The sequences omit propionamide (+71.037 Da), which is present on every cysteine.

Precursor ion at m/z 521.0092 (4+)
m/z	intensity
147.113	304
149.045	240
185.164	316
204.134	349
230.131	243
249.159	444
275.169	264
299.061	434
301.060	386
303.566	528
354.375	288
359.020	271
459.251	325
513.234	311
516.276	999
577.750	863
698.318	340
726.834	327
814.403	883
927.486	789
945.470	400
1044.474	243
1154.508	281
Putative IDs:
  YIMDHHDIEIAGGLGPSAGK | 90%
PTMs: none; Chemical formula: C91H141N25O29S; Calculated mass: 2080.0048 Da; Precursor mass error: +1.4 ppm; Protein match: Alanine--glyoxylate aminotransferase (AGXT, A7MBF1); Location: 360-379; Measured neutral mass: 2080.008 Da
Identified fragments: [(516.276, "y6"), (577.750, "b9 2+"), (249.159, "a2"), (204.134, "y2"), (698.318, "b12 2+"), (726.834, "b13 2+"), (459.251, "y5"), (513.234, "b8 2+"), (147.113, "y1"), (1154.508, "b9"), (275.169, "y3"), (230.131, "y5 2+")]

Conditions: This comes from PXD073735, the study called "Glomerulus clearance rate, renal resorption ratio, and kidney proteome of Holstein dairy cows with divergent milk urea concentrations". The sample under study is from Bos taurus. Experimental condition: strain: German Holstein; material: kidney cortex and medulla; medium: total mixed ration, 15% crude protein. Digestion: trypsin. Note that the instrument was Q Exactive HF.